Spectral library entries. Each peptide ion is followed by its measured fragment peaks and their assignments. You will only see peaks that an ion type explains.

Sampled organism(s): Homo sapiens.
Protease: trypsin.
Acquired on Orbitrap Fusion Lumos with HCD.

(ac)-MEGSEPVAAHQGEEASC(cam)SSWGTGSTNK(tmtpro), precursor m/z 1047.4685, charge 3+
146.063 141 "a1" | 159.092 529 "Imm-W" | 174.058 230 "b1" | 248.070 104 "SC(cam) internal"
268.165 79 "PVA internal" | 303.100 169 "b2" | 305.214 159 "tag ion" | 360.122 452 "b3"
403.146 79 "EGSE internal" | 419.159 109 "a4" | 429.143 372 "b4-H2O" | 447.154 143 "b4"
451.320 757 "y1" | 475.764 106 "y7-H2O²⁺" | 558.186 269 "b5-H2O" | 565.363 790 "y2"
576.196 89 "b5" | 577.809 81 "y8²⁺" | 604.320 91 "PVAAHQ internal" | 666.410 610 "y3"
753.442 434 "y4" | 792.452 88 "y5-H2O" | 810.463 924 "y5" | 911.510 371 "y6"
950.521 277 "y7-H2O" | 968.531 1000 "y7" | 1051.448 123 "b10" | 1154.609 164 "y8"
1179.508 112 "b11" | 1241.641 112 "y9" | 1365.571 131 "b13" | 1494.614 122 "b14"
1495.615 138 "b14 iso1" | 1565.649 157 "b15"
Confidence: 99%